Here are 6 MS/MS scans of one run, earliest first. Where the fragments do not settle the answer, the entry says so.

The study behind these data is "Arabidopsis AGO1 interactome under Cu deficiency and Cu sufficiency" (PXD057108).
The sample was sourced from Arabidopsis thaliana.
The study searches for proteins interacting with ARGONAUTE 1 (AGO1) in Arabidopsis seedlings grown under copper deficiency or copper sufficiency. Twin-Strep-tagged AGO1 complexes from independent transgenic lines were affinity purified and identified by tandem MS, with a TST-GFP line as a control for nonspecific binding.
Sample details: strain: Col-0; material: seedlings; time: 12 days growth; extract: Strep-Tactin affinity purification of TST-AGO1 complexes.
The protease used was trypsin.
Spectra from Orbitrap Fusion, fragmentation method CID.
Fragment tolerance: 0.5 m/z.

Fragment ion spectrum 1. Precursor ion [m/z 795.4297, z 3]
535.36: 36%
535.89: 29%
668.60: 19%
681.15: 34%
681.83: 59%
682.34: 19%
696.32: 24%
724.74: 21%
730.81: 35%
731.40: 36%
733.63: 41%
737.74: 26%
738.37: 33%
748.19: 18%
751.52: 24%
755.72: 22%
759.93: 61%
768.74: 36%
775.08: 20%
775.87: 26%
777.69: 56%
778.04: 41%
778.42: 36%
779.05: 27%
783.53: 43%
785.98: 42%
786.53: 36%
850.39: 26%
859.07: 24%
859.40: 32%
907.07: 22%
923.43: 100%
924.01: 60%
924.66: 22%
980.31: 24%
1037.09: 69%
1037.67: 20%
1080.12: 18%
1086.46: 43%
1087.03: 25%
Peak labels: y14(2+) (730.81) | y16(2+) +QQ (859.40) | y17(2+) +E (923.43) | y18(2+) +I (980.31) | y19(2+) +N (1037.09) | y20(2+) +V (1086.46) | b14(2+) (768.74) | b14-18(2+) (759.93)
Candidate: VLVNIEQQSPDIAQ[Deamidated]GVHGHLTK
How sure: 60%
Also possible: VLVNIEQQ[Deamidated]SPDIAQGVHGHLTK (5%); VLVNIEQ[Deamidated]QSPDIAQGVHGHLTK (5%)
Too few site-determining ions to place the modification firmly.

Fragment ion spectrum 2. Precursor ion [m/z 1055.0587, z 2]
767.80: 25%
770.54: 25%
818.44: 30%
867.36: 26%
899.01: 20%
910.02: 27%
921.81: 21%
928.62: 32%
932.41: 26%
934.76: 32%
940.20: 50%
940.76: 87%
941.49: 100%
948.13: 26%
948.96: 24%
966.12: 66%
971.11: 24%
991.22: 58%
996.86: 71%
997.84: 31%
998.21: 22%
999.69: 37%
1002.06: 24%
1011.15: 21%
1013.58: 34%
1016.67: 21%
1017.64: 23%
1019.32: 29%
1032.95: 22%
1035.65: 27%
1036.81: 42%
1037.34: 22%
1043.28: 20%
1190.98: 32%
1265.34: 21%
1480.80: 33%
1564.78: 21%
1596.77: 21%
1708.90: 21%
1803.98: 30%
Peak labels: b10 (932.41) | b11 +S (1019.32)
Candidate: GTGGKIDGFVSGIGTGGTITGAGK isolated at M+1
How sure: 40%
Also possible: KPNGFNISNGNGSVPPTPRR (20%)
More than one sequence is compatible with the scan.

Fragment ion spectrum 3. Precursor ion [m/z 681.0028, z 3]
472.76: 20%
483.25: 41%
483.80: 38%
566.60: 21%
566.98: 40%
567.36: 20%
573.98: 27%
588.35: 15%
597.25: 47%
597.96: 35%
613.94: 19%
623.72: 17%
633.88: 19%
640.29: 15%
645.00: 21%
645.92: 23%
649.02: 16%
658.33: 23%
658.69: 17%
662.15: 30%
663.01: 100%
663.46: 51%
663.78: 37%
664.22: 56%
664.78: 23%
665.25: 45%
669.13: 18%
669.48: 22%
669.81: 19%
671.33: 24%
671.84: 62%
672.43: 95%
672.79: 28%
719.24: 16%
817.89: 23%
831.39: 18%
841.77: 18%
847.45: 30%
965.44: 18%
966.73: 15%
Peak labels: y8 (965.44) | y8(2+) (483.25) | y10(2+) +PM (597.25) | b6 (719.24) | b8 +GA (847.45) | b9(2+) +P (472.76) | b13-18(2+) (671.84) | b5-17 or y10-18(2+) (588.35)
Candidate: VLQTYNGAPMPSTEQTFR isolated at M+1
How sure: 60%

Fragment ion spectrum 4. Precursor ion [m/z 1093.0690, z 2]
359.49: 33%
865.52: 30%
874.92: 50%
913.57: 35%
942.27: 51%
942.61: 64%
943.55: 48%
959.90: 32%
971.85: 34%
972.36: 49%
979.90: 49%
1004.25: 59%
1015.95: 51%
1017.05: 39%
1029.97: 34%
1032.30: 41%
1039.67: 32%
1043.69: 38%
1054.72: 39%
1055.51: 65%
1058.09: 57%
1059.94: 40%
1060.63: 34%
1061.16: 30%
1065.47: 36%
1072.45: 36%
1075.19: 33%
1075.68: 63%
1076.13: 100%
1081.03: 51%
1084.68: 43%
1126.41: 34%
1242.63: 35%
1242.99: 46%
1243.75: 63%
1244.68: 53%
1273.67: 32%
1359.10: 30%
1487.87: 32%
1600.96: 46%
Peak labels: y3 +LAR (359.49) | y11 (1243.75) | y13 +ED (1487.87) | y14 +L (1600.96) | y17(2+) +LND (972.36) | b8 (942.61) | b8+i (943.55) | y11+i (1244.68)
Candidate: NKLNDLEDALQ[Deamidated]QAKEDLAR
How sure: 30%
Also possible: NKLNDLEDALQQ[Deamidated]AKEDLAR (20%); NKLNDLEDALQQAKEDLAR isolated at M+1 (15%)

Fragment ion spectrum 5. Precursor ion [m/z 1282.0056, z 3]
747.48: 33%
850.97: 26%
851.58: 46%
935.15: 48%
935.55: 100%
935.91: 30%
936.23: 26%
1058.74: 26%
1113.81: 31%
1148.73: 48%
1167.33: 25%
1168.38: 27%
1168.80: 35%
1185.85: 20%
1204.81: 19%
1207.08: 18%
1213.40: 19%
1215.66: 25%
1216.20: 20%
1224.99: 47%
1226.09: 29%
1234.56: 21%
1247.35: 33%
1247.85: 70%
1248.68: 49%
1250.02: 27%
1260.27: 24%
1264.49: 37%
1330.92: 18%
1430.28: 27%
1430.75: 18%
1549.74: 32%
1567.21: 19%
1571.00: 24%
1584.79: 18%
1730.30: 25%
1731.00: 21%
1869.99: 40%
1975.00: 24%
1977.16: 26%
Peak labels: y7 (747.48) | y16(2+) (850.97) | y18(2+) +PA (935.15) | y24(2+) (1250.02) | b11 (1148.73) | b12 +V (1247.85) | b19 (1975.00) | b24(2+) (1207.08) | b31(2+) (1584.79) | a17 (1731.00) | b26(2+) or y12 (1330.92) | b12+i (1248.68)
Candidate: KGSITSIQAVYVPADDLTDPAPATTFAHLDATTVLSR isolated at M+1
How sure: 30%

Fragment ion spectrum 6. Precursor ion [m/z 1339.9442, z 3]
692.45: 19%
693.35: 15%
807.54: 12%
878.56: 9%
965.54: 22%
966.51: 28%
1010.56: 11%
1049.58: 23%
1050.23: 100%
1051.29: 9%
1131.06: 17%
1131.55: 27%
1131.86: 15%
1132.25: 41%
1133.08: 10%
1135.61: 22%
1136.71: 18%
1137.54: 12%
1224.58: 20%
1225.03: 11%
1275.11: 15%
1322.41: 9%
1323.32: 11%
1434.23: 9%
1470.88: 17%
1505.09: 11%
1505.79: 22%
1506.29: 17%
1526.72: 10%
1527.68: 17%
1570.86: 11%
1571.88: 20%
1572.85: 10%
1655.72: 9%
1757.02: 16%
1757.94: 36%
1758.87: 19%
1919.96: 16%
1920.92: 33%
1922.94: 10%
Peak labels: y6 (692.45) | y7 +D (807.54) | y8 +A (878.56) | y9 +S (965.54) | y11 +GL (1135.61) | y20(2+) (1049.58) | y21(2+) +Y (1131.06) | y28(2+) (1505.09) | b14 (1570.86) | b16 +GE (1757.02) | b17 +Y (1919.96) | b28(2+) (1526.72) | y25-18(2+) (1322.41) | y11+i (1136.71)
Candidate: YLGPFSENTPSYLTGEYPGDYGWDTAGLSADPETFAK isolated at M+1
How sure: 40%
Also possible: YLGPFSEN[Deamidated]TPSYLTGEYPGDYGWDTAGLSADPETFAK (15%)
Deamidation and a 13C precursor both add about 1 Da.